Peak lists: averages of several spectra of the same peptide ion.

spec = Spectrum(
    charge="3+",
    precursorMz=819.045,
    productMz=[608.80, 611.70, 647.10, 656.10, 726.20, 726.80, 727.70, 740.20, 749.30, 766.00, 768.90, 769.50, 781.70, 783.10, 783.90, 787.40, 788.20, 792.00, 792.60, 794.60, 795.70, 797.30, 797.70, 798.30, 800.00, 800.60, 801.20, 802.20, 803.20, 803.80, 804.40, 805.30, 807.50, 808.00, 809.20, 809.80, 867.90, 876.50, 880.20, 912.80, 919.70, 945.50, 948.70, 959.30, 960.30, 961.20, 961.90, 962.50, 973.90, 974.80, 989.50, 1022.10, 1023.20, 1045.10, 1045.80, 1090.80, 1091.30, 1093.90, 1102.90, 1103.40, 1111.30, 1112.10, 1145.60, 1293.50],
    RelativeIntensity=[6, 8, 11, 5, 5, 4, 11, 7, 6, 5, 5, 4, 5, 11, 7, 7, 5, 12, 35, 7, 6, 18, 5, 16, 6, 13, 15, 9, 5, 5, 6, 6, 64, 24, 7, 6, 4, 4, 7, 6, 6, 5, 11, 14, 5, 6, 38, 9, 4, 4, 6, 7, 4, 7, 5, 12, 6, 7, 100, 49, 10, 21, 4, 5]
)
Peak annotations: y9 (959.30) | y10 (1145.60) | y11 2+ (608.80) | y17 2+ (948.70) | y18 2+ (1022.10) | y19 2+ (1090.80) | y19 3+ (727.70) | b19 2+ (1111.30) | y7-H2O (797.30) | b11-H2O 2+ (647.10) | b19-H2O 2+ or b19-NH3 2+ (1102.90) | y9 isotope (960.30)
Putative IDs:
1. QFHFHWGAIDAWGSEHTVDSK	probable, 90%
PTMs: none
Protein: Carbonic anhydrase 5B, mitochondrial (Ca5b, Q66HG6)
Residues whose order the peaks leave open: Q1-F2, H5-D10, G13-D19, S20-K21

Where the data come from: Sample origin: Rattus norvegicus. Fragmentation was carried out by CID. Fragment tolerance: 0.5 m/z.